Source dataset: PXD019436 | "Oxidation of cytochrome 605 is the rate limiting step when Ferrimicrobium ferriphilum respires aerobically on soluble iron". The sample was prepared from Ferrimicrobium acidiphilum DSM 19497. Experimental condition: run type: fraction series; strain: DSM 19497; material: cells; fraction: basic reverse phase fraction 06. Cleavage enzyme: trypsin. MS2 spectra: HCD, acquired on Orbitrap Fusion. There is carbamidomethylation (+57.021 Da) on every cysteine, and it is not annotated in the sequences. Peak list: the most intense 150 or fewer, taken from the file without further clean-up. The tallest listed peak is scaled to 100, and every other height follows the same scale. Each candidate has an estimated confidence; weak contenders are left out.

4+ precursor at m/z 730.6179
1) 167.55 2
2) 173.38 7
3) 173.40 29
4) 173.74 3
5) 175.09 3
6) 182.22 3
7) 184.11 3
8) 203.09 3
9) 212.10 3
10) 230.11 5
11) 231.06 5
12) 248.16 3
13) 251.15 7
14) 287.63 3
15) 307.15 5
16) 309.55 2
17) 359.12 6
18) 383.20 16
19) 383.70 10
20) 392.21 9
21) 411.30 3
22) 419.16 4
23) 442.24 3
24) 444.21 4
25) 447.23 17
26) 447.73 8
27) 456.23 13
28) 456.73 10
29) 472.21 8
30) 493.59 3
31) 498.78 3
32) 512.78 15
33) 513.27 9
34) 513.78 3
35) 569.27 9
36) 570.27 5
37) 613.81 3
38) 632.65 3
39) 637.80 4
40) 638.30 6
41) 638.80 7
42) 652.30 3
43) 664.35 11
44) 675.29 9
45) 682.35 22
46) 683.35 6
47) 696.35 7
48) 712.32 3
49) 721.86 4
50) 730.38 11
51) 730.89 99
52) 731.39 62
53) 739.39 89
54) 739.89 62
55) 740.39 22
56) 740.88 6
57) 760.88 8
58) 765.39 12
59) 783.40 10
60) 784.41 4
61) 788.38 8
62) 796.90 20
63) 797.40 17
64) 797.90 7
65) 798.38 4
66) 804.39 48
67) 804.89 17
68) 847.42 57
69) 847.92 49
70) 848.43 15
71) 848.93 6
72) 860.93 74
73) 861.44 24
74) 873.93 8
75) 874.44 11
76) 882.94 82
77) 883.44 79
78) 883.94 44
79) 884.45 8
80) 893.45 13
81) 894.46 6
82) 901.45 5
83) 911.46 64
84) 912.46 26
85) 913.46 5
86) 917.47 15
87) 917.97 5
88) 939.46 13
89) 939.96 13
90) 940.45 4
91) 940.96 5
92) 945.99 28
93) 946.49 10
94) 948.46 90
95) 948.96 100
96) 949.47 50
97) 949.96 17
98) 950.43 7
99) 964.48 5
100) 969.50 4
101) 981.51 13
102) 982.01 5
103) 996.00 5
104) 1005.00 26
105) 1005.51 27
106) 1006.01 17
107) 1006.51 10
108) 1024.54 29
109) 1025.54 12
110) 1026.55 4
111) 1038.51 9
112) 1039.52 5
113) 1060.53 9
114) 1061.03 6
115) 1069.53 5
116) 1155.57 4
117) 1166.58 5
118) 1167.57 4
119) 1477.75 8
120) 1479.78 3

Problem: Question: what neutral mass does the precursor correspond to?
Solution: First m/z − 1.00728, then × 4: 2918.442 Da.

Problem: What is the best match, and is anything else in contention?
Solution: IHSSGSITQIMATDPTLQHLLSSGHCK - 99%

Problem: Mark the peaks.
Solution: {"948.96": "y17++ isotope", "948.46": "y17++", "739.39": "y13++", "882.94": "y16++", "883.44": "y16++ isotope", "911.46": "b9", "739.89": "y13++ isotope", "847.42": "y15++", "949.47": "y17++ 2nd isotope", "847.92": "y15++ isotope", "883.94": "y16++ 2nd isotope", "1024.54": "b10", "1005.51": "y18++ isotope", "912.46": "b9 isotope", "1005.00": "y18++", "682.35": "b7", "740.39": "y13++ 2nd isotope", "796.90": "y14++", "949.96": "y17++ 3rd isotope", "447.23": "b9-H2O++", "1006.01": "y18++ 2nd isotope", "797.40": "y14++ isotope", "383.20": "b8-H2O++", "848.43": "y15++ 2nd isotope", "512.78": "b10++", "893.45": "b9-H2O", "456.23": "b9++", "939.46": "y17-H2O++", "939.96": "y17-H2O++ isotope", "1025.54": "b10 isotope", "765.39": "b8-H2O", "664.35": "b13++", "874.44": "y16-NH3++", "1006.51": "y18++ 3rd isotope", "783.40": "b8", "456.73": "b9++ isotope", "383.70": "b8-H2O++ isotope", "569.27": "b6", "392.21": "b8++", "675.29": "y6", "1060.53": "y19-NH3++", "1038.51": "y9", "788.38": "y7", "1477.75": "y13", "884.45": "y16++ 3rd isotope", "447.73": "b9-H2O++ isotope", "873.93": "y16-H2O++", "797.90": "y14++ 2nd isotope", "251.15": "b2", "894.46": "b9-H2O isotope", "1061.03": "y19-NH3++ isotope", "683.35": "b7 isotope", "848.93": "y15++ 3rd isotope", "1166.58": "y10", "996.00": "y18-H2O++", "901.45": "y8", "230.11": "internal TQ", "307.15": "y2", "570.27": "b6 isotope", "940.96": "y17-H2O++ 3rd isotope", "913.46": "b9 2nd isotope", "721.86": "b14++", "784.41": "b8 isotope", "444.21": "y3", "940.45": "y17-H2O++ 2nd isotope", "1026.55": "b10 2nd isotope", "419.16": "internal MATD", "1155.57": "b11", "632.65": "y17+++", "212.10": "internal TQ-H2O", "613.81": "b12++", "175.09": "internal MA-CO", "203.09": "internal MA"}